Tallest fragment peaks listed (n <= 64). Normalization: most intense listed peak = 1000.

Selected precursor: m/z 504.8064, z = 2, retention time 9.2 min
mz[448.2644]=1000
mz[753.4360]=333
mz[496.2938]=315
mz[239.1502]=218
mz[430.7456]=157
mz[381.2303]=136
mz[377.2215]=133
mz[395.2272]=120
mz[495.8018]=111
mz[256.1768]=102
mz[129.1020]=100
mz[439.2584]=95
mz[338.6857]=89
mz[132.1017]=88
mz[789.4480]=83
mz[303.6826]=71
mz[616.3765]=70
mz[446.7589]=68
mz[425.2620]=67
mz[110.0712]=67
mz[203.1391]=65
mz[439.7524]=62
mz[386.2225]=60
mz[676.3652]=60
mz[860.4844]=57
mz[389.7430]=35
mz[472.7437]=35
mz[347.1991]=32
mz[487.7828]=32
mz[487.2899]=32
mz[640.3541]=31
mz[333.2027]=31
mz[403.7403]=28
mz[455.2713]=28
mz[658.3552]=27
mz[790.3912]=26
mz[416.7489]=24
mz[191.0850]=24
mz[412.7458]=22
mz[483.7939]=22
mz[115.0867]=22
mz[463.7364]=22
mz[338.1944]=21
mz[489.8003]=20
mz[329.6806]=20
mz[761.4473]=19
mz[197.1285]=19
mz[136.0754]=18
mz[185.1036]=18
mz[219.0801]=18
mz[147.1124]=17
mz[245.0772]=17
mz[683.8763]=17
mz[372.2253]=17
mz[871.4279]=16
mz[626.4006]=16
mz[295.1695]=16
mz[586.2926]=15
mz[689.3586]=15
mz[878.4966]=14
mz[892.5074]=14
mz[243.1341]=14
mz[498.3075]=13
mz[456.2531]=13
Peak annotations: imm. H 110.0712, y1 132.1017, y2 203.1391, b2-NH3 239.1502, b2 256.1768, b5-NH3²⁺ 295.1695, b5²⁺ 303.6826, b6-H2O²⁺ 338.1944, b6-NH3²⁺ 338.6857, b6²⁺ 347.1991, y7²⁺ 377.2215, b7-NH3²⁺ 395.2272, b7²⁺ 403.7403, b8-NH3²⁺ 430.7456, b8²⁺ 439.2584, y8-NH3²⁺ 446.7589, y8²⁺ 455.2713, precursor-H2O²⁺ 495.8018, precursor-NH3²⁺ 496.2938, y6 616.3765, b6-NH3 676.3652, y7 753.4360, b7-NH3 789.4480, b8-NH3 860.4844, y8-NH3 892.5074
Plausible peptides:
1. VRHGRSLAL - firm
Modifications: none; Formula: C43H77N17O11; Theoretical neutral mass: 1007.5988 Da; Mass error: -0.6 ppm; Share of listed intensity explained: 53%; Bond coverage: 7 of 8; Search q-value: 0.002; Protein match: Stalled ribosome sensor GCN1 (GCN1, Q92616); Position in protein: 2481-2489; Species: Homo sapiens; Measured neutral mass: 1007.598 Da; Stretches of unproven order: G4-R5

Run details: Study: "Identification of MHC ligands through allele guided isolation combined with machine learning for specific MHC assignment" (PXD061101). The sample was sourced from Homo sapiens. Recorded for this sample: strain: LP-1; material: cell line MHC class I immunopeptides; extract: 35% acetonitrile C18 elution. The peptides were measured without protease digestion. Acquisition: HCD on Q Exactive.